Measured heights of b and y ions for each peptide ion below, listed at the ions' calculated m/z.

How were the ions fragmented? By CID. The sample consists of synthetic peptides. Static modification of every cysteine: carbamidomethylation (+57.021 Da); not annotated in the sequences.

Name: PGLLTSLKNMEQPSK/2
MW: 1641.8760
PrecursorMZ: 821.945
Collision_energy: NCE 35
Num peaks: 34
268.166 16 b3
331.198 49 y3
381.250 12 b4
405.758 1 b8 2+
459.256 17 y4
481.242 1 y8 2+
482.297 9 b5
528.299 3 b10 2+
537.784 2 y9 2+
569.329 9 b6
581.300 4 y10 2+
588.299 9 y5
592.821 4 b11 2+
631.824 12 y11 2+
656.850 6 b12 2+
682.413 14 b7
688.366 21 y12 2+
705.376 6 b13 2+
719.339 14 y6
744.908 14 y13 2+
748.893 14 b14 2+
773.419 11 y14 2+
810.508 21 b8
833.382 40 y7
924.551 5 b9
961.477 58 y8
1055.592 11 b10
1074.561 27 y9
1161.593 46 y10
1184.634 62 b11
1262.641 47 y11
1312.693 100 b12
1375.725 7 y12
1496.778 4 b14

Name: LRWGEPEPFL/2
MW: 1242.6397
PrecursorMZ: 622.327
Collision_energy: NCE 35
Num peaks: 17
270.192 4 b2
279.170 7 y2
376.223 68 y3
456.272 3 b3
483.246 12 b8 2+
513.293 3 b4
556.780 81 b9 2+
565.785 5 y9 2+
602.318 38 y5
642.336 52 b5
731.361 1 y6
739.389 3 b6
788.383 2 y7
868.431 100 b7
965.484 2 b8
974.462 7 y8
1112.552 4 b9

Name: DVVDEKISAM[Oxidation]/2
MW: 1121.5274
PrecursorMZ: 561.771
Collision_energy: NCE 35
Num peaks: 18
166.053 7 y1
215.103 46 b2
237.090 18 y2
314.171 26 b3
324.122 15 y3
343.671 2 b6 2+
429.198 10 b4
437.206 12 y4
454.723 73 y8 2+
479.248 2 b9 2+
504.258 1 y9 2+
686.336 7 b6
694.344 21 y6
799.420 22 b7
809.371 100 y7
886.452 32 b8
908.439 89 y8
957.489 18 b9

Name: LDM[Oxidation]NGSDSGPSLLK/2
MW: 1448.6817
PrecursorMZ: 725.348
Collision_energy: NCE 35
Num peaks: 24
229.118 4 b2
260.197 27 y2
373.281 12 y3
376.154 20 b3
460.313 6 y4
490.197 14 b4
547.218 14 b5
557.366 45 y5
611.293 92 y12 2+
614.387 75 y6
634.250 8 b6
668.806 39 y13 2+
701.419 100 y7
749.277 29 b7
816.446 75 y8
836.309 12 b8
893.331 8 b9
903.478 59 y9
960.500 86 y10
1074.543 90 y11
1077.415 6 b11
1190.499 20 b12
1221.578 12 y12
1303.583 27 b13